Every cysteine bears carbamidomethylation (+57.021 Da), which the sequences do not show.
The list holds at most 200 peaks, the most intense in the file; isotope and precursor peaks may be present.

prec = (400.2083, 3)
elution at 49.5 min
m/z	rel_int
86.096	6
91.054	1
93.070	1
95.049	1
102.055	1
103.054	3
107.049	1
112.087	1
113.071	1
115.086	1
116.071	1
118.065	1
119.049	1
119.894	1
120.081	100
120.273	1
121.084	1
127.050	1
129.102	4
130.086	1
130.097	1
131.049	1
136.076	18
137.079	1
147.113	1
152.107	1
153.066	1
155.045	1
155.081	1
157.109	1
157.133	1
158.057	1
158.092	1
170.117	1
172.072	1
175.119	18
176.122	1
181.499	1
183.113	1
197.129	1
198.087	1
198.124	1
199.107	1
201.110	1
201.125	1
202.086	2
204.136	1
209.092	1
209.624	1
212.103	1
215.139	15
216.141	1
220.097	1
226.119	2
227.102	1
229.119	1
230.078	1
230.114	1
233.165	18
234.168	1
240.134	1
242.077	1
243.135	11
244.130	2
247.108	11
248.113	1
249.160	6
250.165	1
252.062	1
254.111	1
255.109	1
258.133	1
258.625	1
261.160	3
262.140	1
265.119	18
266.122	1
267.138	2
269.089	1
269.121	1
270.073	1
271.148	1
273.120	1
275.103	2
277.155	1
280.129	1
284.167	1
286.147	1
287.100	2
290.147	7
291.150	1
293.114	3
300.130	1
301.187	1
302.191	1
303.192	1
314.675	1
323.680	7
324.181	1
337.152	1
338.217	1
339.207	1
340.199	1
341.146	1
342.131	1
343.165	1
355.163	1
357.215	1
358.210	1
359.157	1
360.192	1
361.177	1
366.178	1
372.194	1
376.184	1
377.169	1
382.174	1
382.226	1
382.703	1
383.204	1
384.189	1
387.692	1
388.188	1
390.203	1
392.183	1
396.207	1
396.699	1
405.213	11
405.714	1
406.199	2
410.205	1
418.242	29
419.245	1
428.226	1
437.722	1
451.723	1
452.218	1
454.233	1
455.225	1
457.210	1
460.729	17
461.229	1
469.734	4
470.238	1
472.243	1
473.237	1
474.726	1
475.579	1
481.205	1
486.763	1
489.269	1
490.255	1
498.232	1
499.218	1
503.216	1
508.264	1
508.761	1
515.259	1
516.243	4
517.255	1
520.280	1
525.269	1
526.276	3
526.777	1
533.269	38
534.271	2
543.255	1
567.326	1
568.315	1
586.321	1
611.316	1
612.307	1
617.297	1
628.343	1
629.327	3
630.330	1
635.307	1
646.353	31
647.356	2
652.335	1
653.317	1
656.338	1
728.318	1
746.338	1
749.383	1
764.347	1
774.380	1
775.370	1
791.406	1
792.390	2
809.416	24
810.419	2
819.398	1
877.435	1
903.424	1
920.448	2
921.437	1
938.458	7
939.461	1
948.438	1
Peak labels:
175.12  y1 +R
290.15  y2 +D
418.24  y3 +K
209.62  y3(2+)
533.27  y4 +D
267.14  y4(2+)
646.35  y5 +L
323.68  y5(2+)
809.42  y6 +Y
405.21  y6(2+)
938.46  y7 +E
469.73  y7(2+)
526.28  y8(2+) +L
261.16  b2 +FL
390.20  b3 +E
157.11  y1-H2O
158.09  y1-NH3
273.12  y2-NH3
201.11  y3-NH3(2+)
515.26  y4-H2O
516.24  y4-NH3
258.13  y4-H2O(2+)
258.63  y4-NH3(2+)
628.34  y5-H2O
629.33  y5-NH3
314.68  y5-H2O(2+)
791.41  y6-H2O
792.39  y6-NH3
396.21  y6-H2O(2+)
396.70  y6-NH3(2+)
920.45  y7-H2O
921.44  y7-NH3
460.73  y7-H2O(2+)
372.19  b3-H2O
233.17  a2
201.13  internal-LD-CO
215.14  internal-LE-CO
229.12  internal-LD
243.14  internal-LE
244.13  internal-DK
249.16  internal-YL-CO
265.12  internal-EY-CO
275.10  internal-EY-H2O
277.16  internal-YL
293.11  internal-EY
357.22  internal-LDK
359.16  internal-DKD
388.19  internal-LEY-H2O
392.18  internal-YLD
406.20  internal-LEY
472.24  internal-LDKD
520.28  internal-YLDK
86.10  Imm-L/I
102.06  Imm-E
112.09  Imm-R-NH3
120.08  Imm-F
136.08  Imm-Y
121.08  Imm-F 13C
137.08  Imm-Y 13C
176.12  y1 13C
216.14  internal-LE-CO 13C
234.17  a2 13C
250.17  internal-YL-CO 13C
266.12  internal-EY-CO 13C
291.15  y2 13C
324.18  y5(2+) 13C
405.71  y6(2+) 13C
419.25  y3 13C
461.23  y7-H2O(2+) 13C
470.24  y7(2+) 13C
526.78  y8(2+) 13C
534.27  y4 13C
630.33  y5-NH3 13C
647.36  y5 13C
810.42  y6 13C
939.46  y7 13C
What it could be:
* FLEYLDKDR | 99%
PTMs: none | Calculated monoisotopic mass: 1197.6030 Da | Mass error: +0.1 ppm | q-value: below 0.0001 | Precursor neutral mass: 1197.603 Da

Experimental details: The specimen is from Lathyrus oleraceus. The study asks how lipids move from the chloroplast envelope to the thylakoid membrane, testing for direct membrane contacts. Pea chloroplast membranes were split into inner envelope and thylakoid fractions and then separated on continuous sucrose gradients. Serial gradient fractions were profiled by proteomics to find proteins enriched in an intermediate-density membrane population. Sample details: material: chloroplast membrane fraction; extract: sucrose gradient membrane fraction, in-gel tryptic digest. The protein sample was treated with trypsin for digestion. Acquired on Orbitrap Eclipse.